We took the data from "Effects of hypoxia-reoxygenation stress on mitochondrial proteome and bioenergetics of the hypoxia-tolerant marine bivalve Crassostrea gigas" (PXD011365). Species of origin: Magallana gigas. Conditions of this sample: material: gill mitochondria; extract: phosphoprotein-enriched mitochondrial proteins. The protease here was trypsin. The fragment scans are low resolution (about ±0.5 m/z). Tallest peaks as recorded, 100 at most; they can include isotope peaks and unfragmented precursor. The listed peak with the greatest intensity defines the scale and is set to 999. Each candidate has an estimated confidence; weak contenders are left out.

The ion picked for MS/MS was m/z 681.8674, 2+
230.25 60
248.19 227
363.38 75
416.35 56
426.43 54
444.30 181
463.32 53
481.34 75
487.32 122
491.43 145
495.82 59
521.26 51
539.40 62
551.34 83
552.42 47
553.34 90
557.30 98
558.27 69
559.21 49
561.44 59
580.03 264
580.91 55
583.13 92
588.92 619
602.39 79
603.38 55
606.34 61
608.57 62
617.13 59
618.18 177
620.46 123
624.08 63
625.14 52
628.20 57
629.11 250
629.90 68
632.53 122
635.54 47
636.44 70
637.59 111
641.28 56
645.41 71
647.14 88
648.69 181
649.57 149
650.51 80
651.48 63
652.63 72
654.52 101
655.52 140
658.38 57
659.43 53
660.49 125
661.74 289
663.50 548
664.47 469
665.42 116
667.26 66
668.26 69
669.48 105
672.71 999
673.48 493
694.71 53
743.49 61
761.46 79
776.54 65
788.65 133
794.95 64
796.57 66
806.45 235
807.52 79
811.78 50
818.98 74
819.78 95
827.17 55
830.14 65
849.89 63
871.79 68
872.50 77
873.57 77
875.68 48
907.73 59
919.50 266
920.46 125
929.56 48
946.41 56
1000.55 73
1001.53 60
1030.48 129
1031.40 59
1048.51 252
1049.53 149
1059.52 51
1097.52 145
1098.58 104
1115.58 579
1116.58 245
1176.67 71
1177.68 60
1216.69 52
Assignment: SVKELWEKDTK 99%
PTMs: none; Chemical formula: C61H99N15O20; Error: +0.9 ppm; Explained intensity: 42%; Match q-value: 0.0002; Measured neutral mass: 1361.720 Da; Order not shown by the fragments: S1-V2
What each peak is:
y2-H2O	230.25
y2	248.19
a4	416.35
b4	444.30
y4	491.43
b5-H2O	539.40
b5	557.30
y9-H2O^2	580.03
y9^2	588.92
y5-H2O	602.39
y5	620.46
p-H2O^2	672.71
b6	743.49
y6	806.45
y6 isotope	807.52
b7	872.50
y7	919.50
y7 isotope	920.46
b8	1000.55
y8	1048.51
y8 isotope	1049.53
b9-H2O	1097.52
b9	1115.58
b9 isotope	1116.58
y9	1176.67
y9 isotope	1177.68
b10	1216.69